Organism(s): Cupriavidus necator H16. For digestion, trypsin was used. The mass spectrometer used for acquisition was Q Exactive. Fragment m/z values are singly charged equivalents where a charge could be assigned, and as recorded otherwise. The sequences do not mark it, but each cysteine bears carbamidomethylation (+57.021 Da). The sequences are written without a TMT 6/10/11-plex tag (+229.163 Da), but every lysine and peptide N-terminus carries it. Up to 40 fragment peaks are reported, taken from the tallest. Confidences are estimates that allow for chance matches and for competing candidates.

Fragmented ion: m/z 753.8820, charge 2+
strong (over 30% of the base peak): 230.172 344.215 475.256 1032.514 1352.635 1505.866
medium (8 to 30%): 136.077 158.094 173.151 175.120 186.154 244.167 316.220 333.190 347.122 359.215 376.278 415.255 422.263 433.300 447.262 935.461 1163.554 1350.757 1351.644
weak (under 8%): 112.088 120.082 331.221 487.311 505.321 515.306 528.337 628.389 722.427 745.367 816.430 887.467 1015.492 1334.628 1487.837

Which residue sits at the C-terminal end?
R, that is, arginine.

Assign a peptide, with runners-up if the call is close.
NMPPFATGETGR
Match confidence: 99%

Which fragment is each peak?
immonium R-NH3 112.088; immonium F 120.082; y1-NH3 158.094; y1 175.120; cleaved tag 230.172; a1 316.220; y3 333.190; b1 344.215; a2 447.262; b2 475.256; parent-NH3++ 745.367; b5 816.430; b6 887.467; y9 935.461; y10-NH3 1015.492; y10 1032.514; y11 1163.554

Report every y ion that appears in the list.
y1, y3, y9, y10 and y11.